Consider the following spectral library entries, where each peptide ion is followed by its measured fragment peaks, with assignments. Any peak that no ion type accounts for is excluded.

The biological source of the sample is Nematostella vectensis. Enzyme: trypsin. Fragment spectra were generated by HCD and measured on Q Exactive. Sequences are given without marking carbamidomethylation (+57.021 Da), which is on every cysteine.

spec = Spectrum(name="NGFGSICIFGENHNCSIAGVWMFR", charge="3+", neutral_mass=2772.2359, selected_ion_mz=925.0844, mz_values=[228.134, 302.113, 319.140, 453.229, 639.307, 795.398, 866.433, 889.396, 962.931, 1019.476, 1019.975, 1066.546, 1090.980, 1099.489, 1156.034, 1219.555, 1226.578, 1228.066, 1228.562, 1340.621], intensity_values=[3320, 2274, 8103, 2442, 5501, 5098, 6596, 5124, 6645, 2994, 4202, 3085, 3254, 8338, 2662, 2090, 2593, 5129, 10000, 3859], label=["int AGV", "b_3-17", "b_3", "y_3", "y_4", "y_6", "y_7", "y_15^2", "y_16^2", "y_17^2", "y_17^2 isotope", "y_9", "y_18-17^2", "y_18^2", "y_19^2", "y_21-17^2", "y_10", "y_21^2", "y_21^2 isotope", "y_11"])
Estimated confidence: high, 99%